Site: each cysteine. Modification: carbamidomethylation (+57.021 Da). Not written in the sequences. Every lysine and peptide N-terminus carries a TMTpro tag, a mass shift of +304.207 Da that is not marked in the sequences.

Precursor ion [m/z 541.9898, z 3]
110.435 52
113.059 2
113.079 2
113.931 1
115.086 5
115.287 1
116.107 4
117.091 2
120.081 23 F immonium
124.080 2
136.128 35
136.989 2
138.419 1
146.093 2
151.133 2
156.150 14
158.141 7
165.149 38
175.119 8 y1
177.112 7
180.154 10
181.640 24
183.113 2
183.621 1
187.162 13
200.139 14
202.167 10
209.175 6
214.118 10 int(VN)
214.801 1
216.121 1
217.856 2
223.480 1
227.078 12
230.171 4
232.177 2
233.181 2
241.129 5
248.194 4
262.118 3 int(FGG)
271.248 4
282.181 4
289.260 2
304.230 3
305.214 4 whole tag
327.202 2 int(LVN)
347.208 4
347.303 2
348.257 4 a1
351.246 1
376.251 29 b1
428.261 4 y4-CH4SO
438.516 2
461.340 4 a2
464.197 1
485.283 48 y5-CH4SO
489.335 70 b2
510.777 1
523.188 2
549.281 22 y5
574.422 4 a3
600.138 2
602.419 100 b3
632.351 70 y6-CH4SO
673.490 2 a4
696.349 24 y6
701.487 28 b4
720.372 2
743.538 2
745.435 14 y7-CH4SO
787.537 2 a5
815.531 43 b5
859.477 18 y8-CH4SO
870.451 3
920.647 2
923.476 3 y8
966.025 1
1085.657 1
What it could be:
#1 AILVNIFGGIM(+15.99)R (confidence 99%)
Modifications: oxidation on M11; Chemical formula: C68[13C]7H127N17[15N]2O18S; Precursor mass error: -1.7 ppm; Backbone bonds with an ion: 8 of 11; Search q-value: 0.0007; Protein match: Succinate--CoA ligase [ADP-forming] subunit beta, mitochondrial (Sucla2, A0A8I6A1U8); Order taken from the database: G8-M11

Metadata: Proteolysis was carried out with trypsin. Instrument: Orbitrap Exploris 480. Multiply charged fragments may be listed at their singly charged m/z, since the data were charge-deconvoluted.